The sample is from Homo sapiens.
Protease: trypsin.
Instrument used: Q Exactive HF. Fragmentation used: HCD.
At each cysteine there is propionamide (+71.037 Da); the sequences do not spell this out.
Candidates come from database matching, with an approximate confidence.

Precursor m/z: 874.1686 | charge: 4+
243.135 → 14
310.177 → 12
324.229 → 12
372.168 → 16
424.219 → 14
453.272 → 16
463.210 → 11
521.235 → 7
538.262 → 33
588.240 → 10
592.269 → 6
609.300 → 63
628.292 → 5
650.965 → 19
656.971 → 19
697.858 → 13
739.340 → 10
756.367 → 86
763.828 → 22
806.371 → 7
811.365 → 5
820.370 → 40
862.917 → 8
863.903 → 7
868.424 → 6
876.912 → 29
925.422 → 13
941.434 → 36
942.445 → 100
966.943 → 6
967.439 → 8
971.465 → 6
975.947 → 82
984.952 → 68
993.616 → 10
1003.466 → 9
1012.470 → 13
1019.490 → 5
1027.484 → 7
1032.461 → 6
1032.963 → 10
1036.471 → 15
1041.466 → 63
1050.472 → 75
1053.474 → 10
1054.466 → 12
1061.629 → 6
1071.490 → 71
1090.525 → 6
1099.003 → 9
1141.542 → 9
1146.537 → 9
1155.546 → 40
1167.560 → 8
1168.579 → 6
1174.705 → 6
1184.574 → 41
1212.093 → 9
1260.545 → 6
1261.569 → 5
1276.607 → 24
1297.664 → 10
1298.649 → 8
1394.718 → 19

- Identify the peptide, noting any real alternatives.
  SHFTDKETGQEHELIESMPLLEWFANNYK (confidence 99%)

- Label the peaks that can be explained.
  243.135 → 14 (internal-EL)
310.177 → 12 (y2)
324.229 → 12 (internal-PLL)
372.168 → 16 (b3)
424.219 → 14 (y3)
453.272 → 16 (internal-PLLE)
463.210 → 11 (y7-NH3^2+)
521.235 → 7 (y4-NH3)
538.262 → 33 (y4)
588.240 → 10 (b5)
592.269 → 6 (y5-NH3)
609.300 → 63 (y5)
628.292 → 5 (unknown)
650.965 → 19 (unknown)
656.971 → 19 (b17^3+)
697.858 → 13 (y11^2+)
739.340 → 10 (y6-NH3)
756.367 → 86 (y6)
763.828 → 22 (b13^2+)
806.371 → 7 (unknown)
811.365 → 5 (b14-H2O^2+)
820.370 → 40 (b14^2+)
862.917 → 8 (y14-NH3^2+)
863.903 → 7 (unknown)
868.424 → 6 (unknown)
876.912 → 29 (b15^2+)
925.422 → 13 (y7-NH3)
941.434 → 36 (b16^2+)
942.445 → 100 (y7)
966.943 → 6 (unknown)
967.439 → 8 (unknown)
971.465 → 6 (unknown)
975.947 → 82 (b17-H2O^2+)
984.952 → 68 (b17^2+)
993.616 → 10 (unknown)
1003.466 → 9 (unknown)
1012.470 → 13 (unknown)
1019.490 → 5 (unknown)
1027.484 → 7 (unknown)
1032.461 → 6 (unknown)
1032.963 → 10 (unknown)
1036.471 → 15 (unknown)
1041.466 → 63 (b18-H2O^2+)
1050.472 → 75 (b18^2+)
1053.474 → 10 (y8-H2O)
1054.466 → 12 (y8-NH3)
1061.629 → 6 (unknown)
1071.490 → 71 (y8)
1090.525 → 6 (y27^3+)
1099.003 → 9 (b19^2+)
1141.542 → 9 (unknown)
1146.537 → 9 (b20-H2O^2+)
1155.546 → 40 (b20^2+)
1167.560 → 8 (y9-NH3)
1168.579 → 6 (unknown)
1174.705 → 6 (unknown)
1184.574 → 41 (y9)
1212.093 → 9 (b21^2+)
1260.545 → 6 (b11)
1261.569 → 5 (unknown)
1276.607 → 24 (b22^2+)
1297.664 → 10 (y10)
1298.649 → 8 (unknown)
1394.718 → 19 (y11)

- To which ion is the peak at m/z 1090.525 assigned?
  The signal at m/z 1090.525 corresponds to y27^3+, namely the last 27 residues (FTDKETGQEHELIESMPLLEWFANNYK), charge 3+.

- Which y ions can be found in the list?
  y2, y3, y4, y5, y6, y7, y8, y9, y10, y11 and y27.

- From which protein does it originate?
  Eukaryotic peptide chain release factor subunit 1 (ETF1, P62495), residues 355 to 383.